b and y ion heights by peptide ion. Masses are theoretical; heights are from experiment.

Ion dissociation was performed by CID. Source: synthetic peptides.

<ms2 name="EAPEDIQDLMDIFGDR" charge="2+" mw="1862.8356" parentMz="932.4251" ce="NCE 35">
<mz_array>347.167 427.182 494.236 607.320 655.293 722.347 783.352 832.385 853.387 867.904 898.379 966.471 1011.463 1081.498 1142.503 1209.557 1257.530 1322.641 1370.614 1437.668 1517.683</mz_array>
<intensity_array>6 1 18 7 5 21 5 100 16 2 2 7 4 16 5 18 3 5 7 4 3</intensity_array>
<ion>"y3" "b4" "y4" "y5" "b6" "y6" "b7" "y14²⁺" "y7" "y15²⁺" "b8" "y8" "b9" "y9" "b10" "y10" "b11" "y11" "b12" "y12" "b13"</ion>
</ms2>

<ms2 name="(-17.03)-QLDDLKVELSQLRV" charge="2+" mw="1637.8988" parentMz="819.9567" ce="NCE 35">
<mz_array>274.187 340.150 387.271 455.177 515.330 536.330 568.261 592.872 602.362 650.385 696.356 707.899 715.446 761.417 795.425 844.489 924.467 943.557 1037.551 1071.652 1184.736 1252.642 1365.726</mz_array>
<intensity_array>3 4 4 40 8 16 14 70 33 14 3 4 39 28 32 100 11 100 5 29 2 2 2</intensity_array>
<ion>"y2" "b3" "y3" "b4" "y4" "y9²⁺" "b5" "y10²⁺" "y5" "y11²⁺" "b6" "y12²⁺" "y6" "b13²⁺" "b7" "y7" "b8" "y8" "b9" "y9" "y10" "b11" "b12"</ion>
</ms2>

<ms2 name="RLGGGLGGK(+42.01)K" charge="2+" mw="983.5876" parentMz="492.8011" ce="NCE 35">
<mz_array>147.113 270.192 317.218 327.214 374.240 384.235 414.751 419.748 431.261 441.257 544.345 554.341 601.367 611.362 658.388 668.384 715.410 828.494 838.489</mz_array>
<intensity_array>10 3 16 4 14 3 2 6 19 5 3 21 3 18 3 32 11 15 100</intensity_array>
<ion>"y1" "b2" "y2" "b3" "y3" "b4" "y9²⁺" "b9²⁺" "y4" "b5" "y5" "b6" "y6" "b7" "y7" "b8" "y8" "y9" "b9"</ion>
</ms2>

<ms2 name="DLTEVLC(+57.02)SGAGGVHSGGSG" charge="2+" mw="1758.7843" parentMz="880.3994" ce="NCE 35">
<mz_array>330.166 357.662 364.146 459.209 465.207 501.205 545.223 558.277 600.274 601.765 651.299 657.295 671.361 714.317 715.820 742.346 766.344 770.857 785.354 799.367 822.886 831.392 842.375 918.424 929.407 975.445 1046.482 1089.438 1103.504 1160.525 1202.522 1259.594 1301.590 1396.653 1430.633 1483.685 1540.706</mz_array>
<intensity_array>4 1 2 7 3 40 1 27 11 5 5 33 31 77 22 6 28 9 27 13 32 28 100 19 60 10 41 83 21 11 60 41 17 9 5 2 2</intensity_array>
<ion>"b3" "y9²⁺" "y5" "b4" "y12²⁺" "y6" "y13²⁺" "b5" "y7" "y14²⁺" "y15²⁺" "y8" "b6" "y9" "y16²⁺" "b15²⁺" "y17²⁺" "b16²⁺" "y10" "b17²⁺" "y18²⁺" "b7" "y11" "b8" "y12" "b9" "b10" "y13" "b11" "b12" "y14" "b13" "y15" "b14" "y16" "b15" "b16"</ion>
</ms2>